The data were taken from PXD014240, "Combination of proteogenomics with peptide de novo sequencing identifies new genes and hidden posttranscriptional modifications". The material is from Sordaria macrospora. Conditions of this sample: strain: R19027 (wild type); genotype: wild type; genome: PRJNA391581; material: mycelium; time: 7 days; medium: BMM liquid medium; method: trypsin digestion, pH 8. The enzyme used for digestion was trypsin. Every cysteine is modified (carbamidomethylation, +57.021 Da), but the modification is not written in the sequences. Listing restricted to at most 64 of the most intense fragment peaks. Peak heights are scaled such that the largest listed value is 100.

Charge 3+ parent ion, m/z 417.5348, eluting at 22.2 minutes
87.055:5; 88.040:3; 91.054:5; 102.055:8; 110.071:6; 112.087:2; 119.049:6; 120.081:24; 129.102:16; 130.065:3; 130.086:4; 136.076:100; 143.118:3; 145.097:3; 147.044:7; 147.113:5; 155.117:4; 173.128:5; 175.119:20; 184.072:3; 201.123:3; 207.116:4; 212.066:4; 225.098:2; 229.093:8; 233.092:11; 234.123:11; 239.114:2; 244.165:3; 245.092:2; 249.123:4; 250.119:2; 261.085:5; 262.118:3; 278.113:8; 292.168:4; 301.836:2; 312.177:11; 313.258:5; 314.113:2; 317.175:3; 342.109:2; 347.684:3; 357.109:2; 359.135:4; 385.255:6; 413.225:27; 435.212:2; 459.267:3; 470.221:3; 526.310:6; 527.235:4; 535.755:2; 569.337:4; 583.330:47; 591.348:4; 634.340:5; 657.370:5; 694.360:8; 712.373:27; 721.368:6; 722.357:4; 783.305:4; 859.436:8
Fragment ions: 175.12 y1+ +R | 312.18 y2+ +H | 413.23 y3+ +T | 207.12 y3++ | 526.31 y4+ +L | 583.33 y5+ +G | 292.17 y5++ | 712.37 y6+ +E | 859.44 y7+ +F | 278.11 b2+ +YN | 694.36 y6-H2O+ | 347.68 y6-H2O++ | 535.76 y9-NH3++ | 261.09 b2-NH3+ | 250.12 a2+ | 229.09 int. NN | 234.12 int. NF-CO | 239.11 int. TH | 262.12 int. NF | 87.06 immonium N | 102.06 immonium E | 110.07 immonium H | 112.09 immonium R-NH3 | 120.08 immonium F | 136.08 immonium Y
Matches:
- YNNFEGLTHR: near certain
Mods: none | Elemental formula: C55H79N17O17 | Matched intensity: 68% | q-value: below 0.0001 | Taxon: Sordaria macrospora | Order not shown by the fragments: Y1-N2